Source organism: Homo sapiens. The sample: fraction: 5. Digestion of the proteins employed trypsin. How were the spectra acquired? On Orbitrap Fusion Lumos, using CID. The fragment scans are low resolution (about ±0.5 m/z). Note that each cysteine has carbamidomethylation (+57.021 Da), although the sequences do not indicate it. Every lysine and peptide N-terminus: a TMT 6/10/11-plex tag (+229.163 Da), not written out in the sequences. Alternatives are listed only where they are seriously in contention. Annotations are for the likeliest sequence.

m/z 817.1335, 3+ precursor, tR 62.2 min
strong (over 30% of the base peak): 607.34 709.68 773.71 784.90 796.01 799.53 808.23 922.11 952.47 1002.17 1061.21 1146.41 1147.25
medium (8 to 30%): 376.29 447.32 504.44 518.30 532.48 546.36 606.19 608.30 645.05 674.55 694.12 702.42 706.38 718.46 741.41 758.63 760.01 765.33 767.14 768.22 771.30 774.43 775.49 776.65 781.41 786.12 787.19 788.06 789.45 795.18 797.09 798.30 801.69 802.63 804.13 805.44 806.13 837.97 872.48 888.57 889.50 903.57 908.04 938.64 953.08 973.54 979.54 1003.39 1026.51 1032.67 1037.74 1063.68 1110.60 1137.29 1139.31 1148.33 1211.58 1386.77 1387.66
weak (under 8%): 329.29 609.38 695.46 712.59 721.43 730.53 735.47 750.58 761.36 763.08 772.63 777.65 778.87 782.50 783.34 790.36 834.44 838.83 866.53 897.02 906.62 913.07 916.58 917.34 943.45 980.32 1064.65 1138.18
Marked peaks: y1 376.29 | y2 447.32 | y3 546.36 | y4 674.55 | y5 775.49 | y6 903.57 | y7 1032.67 | y11 1386.77 | y11++ 694.12 | y12++ 872.48 | y13++ 922.11 | y14++ 979.54 | y15++ 1061.21 | b1 329.29 | b3 607.34 | b4 706.38 | b5 1063.68 | b5++ 532.48 | b8++ 645.05 | b9++ 709.68 | b10++ 773.71 | b11++ 837.97 | b12++ 888.57 | b13++ 952.47 | b14++ 1002.17 | b15++ 1037.74 | y13-H2O++ 913.07 | b3 isotope 608.30 | y5 isotope 776.65 | b5 isotope 1064.65 | y11 isotope 1387.66
Matches:
1. VYDVKPGAEEQTQVAK (very strong)
PTMs: only the fixed ones; Monoisotopic mass: 2448.3833 Da; Mass error: -1.9 ppm; Intensity explained: 42%; Cleavages seen: 13 of 15; Protein match: N-terminal kinase-like protein (SCYL1, Q96KG9); Residues: 47-62; Species: Homo sapiens; Precursor neutral mass: 2448.379 Da; Specificity: one end was not made by the enzyme; Residues whose order the peaks leave open: P6-A8